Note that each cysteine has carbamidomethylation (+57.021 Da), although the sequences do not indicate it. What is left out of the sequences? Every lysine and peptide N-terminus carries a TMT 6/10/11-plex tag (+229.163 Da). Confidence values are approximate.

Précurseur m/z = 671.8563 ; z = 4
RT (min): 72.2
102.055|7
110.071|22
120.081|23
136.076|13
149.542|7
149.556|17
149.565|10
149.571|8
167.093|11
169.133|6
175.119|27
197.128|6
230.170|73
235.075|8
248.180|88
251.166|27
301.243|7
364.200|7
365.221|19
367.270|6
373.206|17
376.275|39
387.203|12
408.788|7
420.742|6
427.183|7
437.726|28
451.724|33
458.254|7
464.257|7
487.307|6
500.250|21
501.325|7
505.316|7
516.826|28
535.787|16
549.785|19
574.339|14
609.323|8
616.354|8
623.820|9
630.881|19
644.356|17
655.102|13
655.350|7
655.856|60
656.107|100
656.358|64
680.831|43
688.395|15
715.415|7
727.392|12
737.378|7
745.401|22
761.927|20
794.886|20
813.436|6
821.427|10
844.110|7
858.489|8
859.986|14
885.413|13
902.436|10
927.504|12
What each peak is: 376.275: y1 +K | 367.270: y2(2+) +K | 644.356: b3 +ERE | 387.203: b4(2+) +E | 902.436: b5 +E | 451.724: b5(2+) | 500.250: b6(2+) +P | 549.785: b7(2+) +V | 680.831: b9(2+) +FD | 737.378: b10(2+) +L | 794.886: b11(2+) +D | 885.413: b5-NH3 | 655.856: p-CH4SO(4+) | 102.055: immonium E | 120.081: immonium F | 230.170: cleaved tag | 656.107: p-CH4SO(4+) 13C | 656.358: p-CH4SO(4+) 13C2
ID: EREEEPVFDLDSEM(+15.99)KK
Probability: 0.99
Molecular formula: C108[13C]12H193N24[15N]3O39S; Share of listed intensity explained: 47%; Backbone bonds with an ion: 10 of 15; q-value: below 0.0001; Neutral mass: 2683.396 Da; Order not fixed by the main ion series: E1-E3, F8-D9, S12-M14

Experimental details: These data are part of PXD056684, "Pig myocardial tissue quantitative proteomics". The sample material stems from Sus scrofa domesticus. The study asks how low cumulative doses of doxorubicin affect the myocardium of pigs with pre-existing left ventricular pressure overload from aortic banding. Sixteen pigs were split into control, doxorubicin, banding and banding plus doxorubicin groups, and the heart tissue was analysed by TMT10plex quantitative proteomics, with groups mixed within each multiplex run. Experimental condition: strain: Large White; material: myocardial tissue. Protein digestion was performed with trypsin. The instrument in this experiment was Orbitrap Fusion; ions were fragmented by HCD.